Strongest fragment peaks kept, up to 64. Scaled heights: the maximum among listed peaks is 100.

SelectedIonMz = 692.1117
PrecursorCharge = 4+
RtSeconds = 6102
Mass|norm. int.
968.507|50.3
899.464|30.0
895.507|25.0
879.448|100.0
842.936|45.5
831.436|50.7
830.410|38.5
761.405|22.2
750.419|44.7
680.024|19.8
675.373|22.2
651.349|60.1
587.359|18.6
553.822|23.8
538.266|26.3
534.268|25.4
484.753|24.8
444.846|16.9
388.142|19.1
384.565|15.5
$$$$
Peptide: KGSFNPVTHIYTAQDVKEVIEYAR
P(correct): 90%
Other contenders: none in contention
PTMs: none | Chemical formula: C125H193N33O38 | Calculated monoisotopic mass: 2764.4184 Da | Precursor error: -0.3 ppm | Protein: Beta-hexosaminidase subunit alpha (Hexa, P29416) | Position in protein: 224-247 | Organism: Mus musculus | Order taken from the database: K1-N5, P6-T8, T12-D15, V16-K17, E21-R24
Identified fragments: 879.448 y7; 651.349 y5; 831.436 b8; 968.507 b9; 842.936 y14++; 750.419 y6; 830.410 b15++; 899.464 y15++; 538.266 y4; 534.268 b5; 484.753 b9++; 553.822 y9++; 761.405 y13++

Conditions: Sampled organism(s): Mus musculus. Proteins were proteolysed with trypsin. Acquired on Orbitrap Exploris 480 with HCD.